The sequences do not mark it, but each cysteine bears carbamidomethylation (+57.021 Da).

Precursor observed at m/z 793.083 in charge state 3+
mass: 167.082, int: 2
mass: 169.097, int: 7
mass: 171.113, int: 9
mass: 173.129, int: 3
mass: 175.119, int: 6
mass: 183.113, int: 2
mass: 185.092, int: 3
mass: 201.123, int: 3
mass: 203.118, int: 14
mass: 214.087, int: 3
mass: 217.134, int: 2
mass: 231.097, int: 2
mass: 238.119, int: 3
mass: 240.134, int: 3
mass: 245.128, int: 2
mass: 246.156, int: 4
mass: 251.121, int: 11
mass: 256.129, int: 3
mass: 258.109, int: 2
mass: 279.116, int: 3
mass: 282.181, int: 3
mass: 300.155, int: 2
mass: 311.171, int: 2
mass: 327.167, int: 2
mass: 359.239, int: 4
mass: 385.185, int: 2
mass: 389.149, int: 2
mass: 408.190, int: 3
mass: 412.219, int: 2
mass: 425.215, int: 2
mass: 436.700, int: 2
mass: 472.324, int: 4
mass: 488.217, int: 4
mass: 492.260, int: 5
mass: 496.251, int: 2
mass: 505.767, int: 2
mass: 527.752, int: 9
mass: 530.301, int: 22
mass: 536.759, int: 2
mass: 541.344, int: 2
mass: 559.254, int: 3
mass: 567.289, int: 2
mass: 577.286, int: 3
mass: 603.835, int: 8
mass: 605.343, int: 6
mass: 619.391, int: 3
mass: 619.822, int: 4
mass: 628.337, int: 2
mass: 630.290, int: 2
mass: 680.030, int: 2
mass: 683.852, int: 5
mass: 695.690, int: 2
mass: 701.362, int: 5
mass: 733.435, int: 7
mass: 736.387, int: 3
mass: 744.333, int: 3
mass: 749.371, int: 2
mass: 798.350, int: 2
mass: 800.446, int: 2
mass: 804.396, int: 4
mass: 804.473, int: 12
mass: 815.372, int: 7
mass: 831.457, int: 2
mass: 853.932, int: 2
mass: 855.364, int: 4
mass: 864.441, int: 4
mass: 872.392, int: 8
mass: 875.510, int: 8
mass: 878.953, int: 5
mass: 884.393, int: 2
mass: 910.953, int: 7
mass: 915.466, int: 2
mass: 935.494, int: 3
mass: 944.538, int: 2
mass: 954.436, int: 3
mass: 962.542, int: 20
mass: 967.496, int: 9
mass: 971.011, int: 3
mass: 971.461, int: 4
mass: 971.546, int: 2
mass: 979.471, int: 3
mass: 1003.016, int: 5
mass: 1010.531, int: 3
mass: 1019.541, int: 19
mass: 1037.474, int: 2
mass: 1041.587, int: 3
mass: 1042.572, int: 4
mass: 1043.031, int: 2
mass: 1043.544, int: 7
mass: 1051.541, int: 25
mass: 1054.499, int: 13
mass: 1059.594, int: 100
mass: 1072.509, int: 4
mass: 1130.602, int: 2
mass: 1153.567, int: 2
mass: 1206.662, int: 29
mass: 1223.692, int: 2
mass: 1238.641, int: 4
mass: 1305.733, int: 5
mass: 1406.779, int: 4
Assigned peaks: 175.119 [y1]; 246.156 [y2]; 359.239 [y3]; 472.324 [y4]; 619.391 [y5]; 733.435 [y6]; 804.473 [y7]; 875.510 [y8]; 962.542 [y9]; 1059.594 [y10]; 530.301 [y10²⁺]; 1206.662 [y11]; 603.835 [y11²⁺]; 1305.733 [y12]; 1406.779 [y13]; 171.113 [b2]; 300.155 [b3]; 488.217 [b5]; 559.254 [b6]; 630.290 [b7]; 744.333 [b8]; 815.372 [b9]; 872.392 [b10]; 971.461 [b11]; 1072.509 [b12]; 944.538 [y9-H2O]; 1041.587 [y10-H2O]; 1042.572 [y10-NH3]; 798.350 [b9-NH3]; 855.364 [b10-NH3]; 954.436 [b11-NH3]; 1054.499 [b12-H2O]; 1153.567 [b13-H2O]; 167.082 [int PS-H2O]; 173.129 [int VT-CO]; 183.113 [int VT-H2O]; 185.092 [int PS]; 201.123 [int VT]; 217.134 [int FP-CO]; 238.119 [int PSA-H2O]; 245.128 [int FP]; 256.129 [int PSA]; 258.109 [int AEG]; 327.167 [int PSAA]; 389.149 [int AEGM]
First choice: VAEGMAANAGVTVFPSAANFLLAR - very strong, 99%
Modifications: none | Elemental formula: C106H169N29O31S | Calculated monoisotopic mass: 2376.2260 Da | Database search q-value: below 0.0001 | Taxon: Cupriavidus necator | Observed mass: 2376.227 Da

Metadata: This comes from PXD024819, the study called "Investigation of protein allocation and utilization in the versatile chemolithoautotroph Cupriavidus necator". The sample originates from Cupriavidus necator H16. Digestion was done with trypsin. Mass spectrometer: Q Exactive HF. Fragmentation method: HCD.